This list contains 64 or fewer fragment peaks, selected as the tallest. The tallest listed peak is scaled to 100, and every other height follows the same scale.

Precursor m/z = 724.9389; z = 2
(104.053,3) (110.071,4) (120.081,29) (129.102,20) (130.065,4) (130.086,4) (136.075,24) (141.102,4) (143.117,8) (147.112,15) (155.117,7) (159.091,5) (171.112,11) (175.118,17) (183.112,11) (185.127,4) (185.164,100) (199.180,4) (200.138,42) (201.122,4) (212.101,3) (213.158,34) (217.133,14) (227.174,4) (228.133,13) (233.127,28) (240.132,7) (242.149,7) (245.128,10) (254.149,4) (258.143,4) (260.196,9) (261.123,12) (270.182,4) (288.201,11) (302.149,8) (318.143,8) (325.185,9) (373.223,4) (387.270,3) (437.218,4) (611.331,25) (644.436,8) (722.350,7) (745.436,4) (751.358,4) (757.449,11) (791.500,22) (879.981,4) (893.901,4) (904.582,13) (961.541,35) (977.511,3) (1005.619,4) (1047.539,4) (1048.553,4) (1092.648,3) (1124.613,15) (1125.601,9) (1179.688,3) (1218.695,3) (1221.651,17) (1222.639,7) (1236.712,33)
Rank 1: VIGSSTLFSALLIK
Est. probability: 99%
PTMs: none; Elemental formula: C68H117N15O19; Intensity explained: 41%; Bonds covered: 9 of 13; Source protein: X-ray repair cross-complementing protein 6 (XRCC6, P12956); Location: 375-388; Protein's organism: Homo sapiens; Measured neutral mass: 1447.863 Da
Annotation:
mz,ion
147.112,y1 +K
260.196,y2 +I
644.436,y6
791.500,y7 +F
904.582,y8 +L
1005.619,y9 +T
1092.648,y10 +S
1179.688,y11 +S
1236.712,y12 +G
213.158,b2 +VI
270.182,b3 +G
129.102,y1-18
130.086,y1-17
1218.695,y12-18
185.164,a2
240.132,internal-IGS-18
258.143,internal-IGS
120.081,imm(F)

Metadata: The biological material was derived from Homo sapiens. Conditions of this sample: material: glioblastoma cell line cells. Fragmentation used: HCD.